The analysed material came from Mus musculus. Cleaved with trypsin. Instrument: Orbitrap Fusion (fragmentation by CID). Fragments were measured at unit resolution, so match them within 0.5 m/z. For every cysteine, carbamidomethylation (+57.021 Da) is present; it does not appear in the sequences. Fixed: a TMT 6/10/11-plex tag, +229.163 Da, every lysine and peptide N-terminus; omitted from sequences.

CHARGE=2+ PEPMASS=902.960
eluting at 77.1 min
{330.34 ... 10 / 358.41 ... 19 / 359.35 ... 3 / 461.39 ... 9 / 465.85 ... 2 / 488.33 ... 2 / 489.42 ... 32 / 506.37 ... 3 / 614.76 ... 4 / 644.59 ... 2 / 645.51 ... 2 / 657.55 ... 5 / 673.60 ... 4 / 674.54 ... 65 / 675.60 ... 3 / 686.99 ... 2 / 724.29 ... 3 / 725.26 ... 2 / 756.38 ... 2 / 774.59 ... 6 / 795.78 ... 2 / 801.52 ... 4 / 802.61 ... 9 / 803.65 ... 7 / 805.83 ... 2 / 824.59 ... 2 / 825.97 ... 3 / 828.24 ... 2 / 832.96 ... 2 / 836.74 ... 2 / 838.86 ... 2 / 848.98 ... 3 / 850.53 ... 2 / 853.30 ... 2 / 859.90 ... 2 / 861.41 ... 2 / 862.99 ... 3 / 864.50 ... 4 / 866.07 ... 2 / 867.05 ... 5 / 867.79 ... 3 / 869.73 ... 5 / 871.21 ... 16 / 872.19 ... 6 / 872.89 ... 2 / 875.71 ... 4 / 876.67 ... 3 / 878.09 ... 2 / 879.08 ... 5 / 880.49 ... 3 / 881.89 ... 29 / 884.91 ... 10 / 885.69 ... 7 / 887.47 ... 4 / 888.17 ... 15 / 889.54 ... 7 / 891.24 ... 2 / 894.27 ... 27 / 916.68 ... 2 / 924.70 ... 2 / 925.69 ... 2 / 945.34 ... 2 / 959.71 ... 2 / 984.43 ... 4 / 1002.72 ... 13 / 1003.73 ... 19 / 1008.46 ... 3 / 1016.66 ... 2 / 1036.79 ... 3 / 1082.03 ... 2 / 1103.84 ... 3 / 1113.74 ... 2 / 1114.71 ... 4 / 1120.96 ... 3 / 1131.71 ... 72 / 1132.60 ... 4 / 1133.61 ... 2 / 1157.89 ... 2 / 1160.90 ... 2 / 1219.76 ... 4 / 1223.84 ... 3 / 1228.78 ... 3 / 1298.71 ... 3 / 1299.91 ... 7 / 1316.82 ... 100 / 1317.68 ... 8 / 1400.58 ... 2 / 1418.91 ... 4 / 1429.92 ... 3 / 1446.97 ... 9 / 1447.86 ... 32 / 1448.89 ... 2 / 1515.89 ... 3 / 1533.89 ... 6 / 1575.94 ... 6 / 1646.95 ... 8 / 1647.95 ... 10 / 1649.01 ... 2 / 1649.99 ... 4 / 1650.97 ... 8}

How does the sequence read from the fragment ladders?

Since the precursor at m/z 902.960 has charge 2+, its neutral mass is 1803.905 Da.

y series | from C-terminus | start H2O + H+ (19.018):
y? 359.35: +340.33 = a stretch of undetermined residues
y? 506.37: +147.02 = F
y? 674.54: +168.17 = perhaps A + P (order unknown)
y? 1003.73: +329.19 = a stretch of undetermined residues
y? 1219.76: +216.03 = perhaps D + T, or E + S (order unknown)
y? 1316.82: +97.06 = P
y? 1447.86: +131.04 = M
What is left from the last y ion to MH+: 357.05 = Q with the terminal +229.16

Reading the b ions from the N-terminus, with a proton (1.007) as the start:
b1 358.41: +357.40 = Q with the terminal +229.16
b2 489.42: +131.01 = M
b4 673.60: +184.18 = perhaps A + L/I, or P + S (order unknown)
b5 802.61: +129.01 = E
b6 889.54: +86.93 = S
b7 1002.72: +113.18 = L/I
b8 1131.71: +128.99 = E
b9 1228.78: +97.07 = P
b10 1299.91: +71.13 = A
b11 1446.97: +147.06 = F
b12 1533.89: +86.92 = S
The gap from the last b ion to the whole peptide (MH+, less water) is 253.01, which corresponds to perhaps P + R (order unknown)

From b 673.60, y 1219.76 and the neutral mass: 87.44 = S

Reading, N- to C-terminus: QMPSESLEPAFS{253.01} (unresolved stretches are given as masses). Each L may be isoleucine.

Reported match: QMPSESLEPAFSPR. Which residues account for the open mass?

253.01: PR, 253.154 by calculation
Peptide mass: 1803.903 Da (calculated).

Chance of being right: 99%
Assignments: a1 = 330.34; b1 = 358.41; y3 = 359.35; a2 = 461.39; b2 = 489.42; y4 = 506.37; y6-NH3 = 657.55; b4 = 673.60; y6 = 674.54; y6 iso1 = 675.60; a5 = 774.59; b5 = 802.61; b6 = 889.54; prec-H2O(2+) = 894.27; b7 = 1002.72; y9 = 1003.73; b8-H2O = 1113.74; b8 = 1131.71; b8 iso1 = 1132.60; y11 = 1219.76; b9 = 1228.78; y12-H2O = 1298.71; b10 = 1299.91; y12 = 1316.82; y12 iso1 = 1317.68; a11 = 1418.91; b11 = 1446.97; y13 = 1447.86; y13 iso1 = 1448.89; b12-H2O = 1515.89; b12 = 1533.89